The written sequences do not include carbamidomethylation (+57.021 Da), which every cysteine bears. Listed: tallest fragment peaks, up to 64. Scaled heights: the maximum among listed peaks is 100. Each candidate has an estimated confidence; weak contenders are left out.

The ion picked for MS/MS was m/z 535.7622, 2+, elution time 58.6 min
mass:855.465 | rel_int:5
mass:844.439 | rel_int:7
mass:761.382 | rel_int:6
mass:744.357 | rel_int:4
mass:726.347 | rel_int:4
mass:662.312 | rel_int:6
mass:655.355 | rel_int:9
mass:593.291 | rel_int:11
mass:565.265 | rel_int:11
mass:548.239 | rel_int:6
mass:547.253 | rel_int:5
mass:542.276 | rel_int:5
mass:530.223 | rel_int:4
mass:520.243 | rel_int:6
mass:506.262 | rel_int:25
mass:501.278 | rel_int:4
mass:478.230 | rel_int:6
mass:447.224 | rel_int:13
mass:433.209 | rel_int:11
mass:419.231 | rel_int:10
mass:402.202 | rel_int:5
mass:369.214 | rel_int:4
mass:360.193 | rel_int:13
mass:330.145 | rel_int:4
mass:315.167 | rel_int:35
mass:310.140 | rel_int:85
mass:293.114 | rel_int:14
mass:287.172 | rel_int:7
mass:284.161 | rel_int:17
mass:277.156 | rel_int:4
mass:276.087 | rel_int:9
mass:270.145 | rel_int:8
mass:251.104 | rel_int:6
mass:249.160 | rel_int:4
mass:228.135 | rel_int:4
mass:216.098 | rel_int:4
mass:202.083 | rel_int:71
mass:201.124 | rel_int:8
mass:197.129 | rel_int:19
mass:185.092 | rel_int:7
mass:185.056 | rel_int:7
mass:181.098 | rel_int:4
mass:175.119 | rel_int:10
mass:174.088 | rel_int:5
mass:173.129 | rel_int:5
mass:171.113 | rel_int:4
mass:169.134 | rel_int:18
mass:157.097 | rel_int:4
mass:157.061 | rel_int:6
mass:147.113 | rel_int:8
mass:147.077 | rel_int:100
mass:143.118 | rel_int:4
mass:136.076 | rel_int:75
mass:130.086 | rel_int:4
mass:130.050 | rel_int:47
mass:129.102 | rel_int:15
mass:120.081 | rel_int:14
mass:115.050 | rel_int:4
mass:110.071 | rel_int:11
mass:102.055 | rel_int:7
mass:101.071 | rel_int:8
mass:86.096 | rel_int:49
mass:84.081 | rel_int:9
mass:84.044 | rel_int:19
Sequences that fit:
#1 SNLYSPVYQ: almost certain, 99%
Theoretical neutral mass: 1069.5080 Da
Precursor mass error: +1.7 ppm
Cleavages seen: 7 of 8
Protein match: Stripes inner membrane complex protein (TGME49_267500, A0A125YWC0)
Position in protein: 222-230
Order not fixed by the main ion series: S1-N2
Fragment annotation:
ion	m/z
immonium Q-17	84.04
immonium L/I	86.10
immonium Q	101.07
y1-17	130.05
immonium Y	136.08
y1	147.08
int SP-28	157.10
int PV-28	169.13
a2	174.09
b2-17	185.06
int SP	185.09
int PV	197.13
b2	202.08
int NL	228.14
int LY-28	249.16
int YS	251.10
int LY	277.16
int SPV	284.16
a3	287.17
y2-17	293.11
y2	310.14
b3	315.17
int PVY	360.19
int YSPV	447.22
b4	478.23
y4	506.26
b5-18	547.25
b5-17	548.24
b5	565.27
y5	593.29
b6	662.31
b7-17	744.36
b7	761.38

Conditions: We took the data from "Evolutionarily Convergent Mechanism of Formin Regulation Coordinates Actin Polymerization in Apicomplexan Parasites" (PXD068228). organism=Toxoplasma gondii ME49. Proteins were proteolysed with trypsin. Analysis was carried out on Orbitrap Eclipse.